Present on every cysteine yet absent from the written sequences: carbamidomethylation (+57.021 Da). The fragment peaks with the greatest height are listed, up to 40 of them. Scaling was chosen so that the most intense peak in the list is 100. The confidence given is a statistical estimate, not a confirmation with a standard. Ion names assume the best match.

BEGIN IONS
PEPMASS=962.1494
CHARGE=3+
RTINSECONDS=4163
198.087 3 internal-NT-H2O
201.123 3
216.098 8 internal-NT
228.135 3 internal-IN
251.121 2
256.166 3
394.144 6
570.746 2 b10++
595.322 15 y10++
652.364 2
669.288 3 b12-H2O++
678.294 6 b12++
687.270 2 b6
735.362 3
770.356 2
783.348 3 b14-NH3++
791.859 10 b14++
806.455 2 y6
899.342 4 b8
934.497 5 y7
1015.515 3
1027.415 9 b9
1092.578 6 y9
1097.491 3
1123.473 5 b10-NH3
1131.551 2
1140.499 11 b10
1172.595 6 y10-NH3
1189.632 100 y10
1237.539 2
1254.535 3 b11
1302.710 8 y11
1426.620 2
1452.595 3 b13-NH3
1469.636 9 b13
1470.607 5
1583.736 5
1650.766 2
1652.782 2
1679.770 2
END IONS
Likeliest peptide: [+43.0058]-AADDDRPDQINTNLLPSAQFNKLER
Estimated confidence: medium, 75%
Alternative assignments: something else (very low, 25%)
Precursor neutral mass: 2883.426 Da

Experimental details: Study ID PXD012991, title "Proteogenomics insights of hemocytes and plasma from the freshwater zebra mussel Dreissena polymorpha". The biological material was derived from Dreissena polymorpha. Protease used: trypsin. Instrument used: Q Exactive.